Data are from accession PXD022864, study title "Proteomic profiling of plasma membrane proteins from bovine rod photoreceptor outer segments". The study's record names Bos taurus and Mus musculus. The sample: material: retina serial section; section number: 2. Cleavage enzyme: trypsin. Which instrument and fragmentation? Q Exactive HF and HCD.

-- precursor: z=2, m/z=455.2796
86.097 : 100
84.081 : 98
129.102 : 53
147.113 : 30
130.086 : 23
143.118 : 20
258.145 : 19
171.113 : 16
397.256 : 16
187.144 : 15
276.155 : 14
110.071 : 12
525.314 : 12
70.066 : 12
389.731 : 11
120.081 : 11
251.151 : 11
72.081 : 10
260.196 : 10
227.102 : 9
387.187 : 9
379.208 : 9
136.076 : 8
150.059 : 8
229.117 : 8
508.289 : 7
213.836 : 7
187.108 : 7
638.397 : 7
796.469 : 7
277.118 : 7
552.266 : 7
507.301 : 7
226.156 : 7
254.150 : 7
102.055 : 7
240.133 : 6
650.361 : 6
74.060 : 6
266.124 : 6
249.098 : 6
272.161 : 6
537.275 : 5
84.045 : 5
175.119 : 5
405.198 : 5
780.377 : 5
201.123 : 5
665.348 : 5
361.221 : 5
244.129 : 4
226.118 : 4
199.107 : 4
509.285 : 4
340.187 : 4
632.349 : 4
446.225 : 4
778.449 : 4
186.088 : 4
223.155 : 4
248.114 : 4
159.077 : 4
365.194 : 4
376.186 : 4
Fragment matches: [(74.06, "immonium T"), (84.05, "immonium Q-NH3"), (84.08, "immonium K-NH3"), (86.10, "immonium L/I"), (110.07, "immonium H"), (129.10, "y1-H2O"), (130.09, "y1-NH3"), (143.12, "a2"), (147.11, "y1"), (159.08, "internal GT"), (171.11, "b2"), (223.16, "internal HL-CO"), (251.15, "internal HL"), (254.15, "b3-H2O"), (260.20, "y2"), (266.12, "internal QH"), (272.16, "b3"), (361.22, "y6-H2O++"), (379.21, "internal IQH"), (389.73, "y7-H2O++"), (397.26, "y3"), (507.30, "y4-H2O"), (508.29, "y4-NH3"), (525.31, "y4"), (632.35, "b6-H2O"), (638.40, "y5"), (650.36, "b6"), (796.47, "y7")]
Interpretation: LGTIQHLK - high
Theoretical neutral mass: 908.5444 Da
Explained intensity: 66%
Bond coverage: 7 of 7
Observed mass: 908.545 Da
Termini: one end was not made by the enzyme
Residues the ladder does not order: none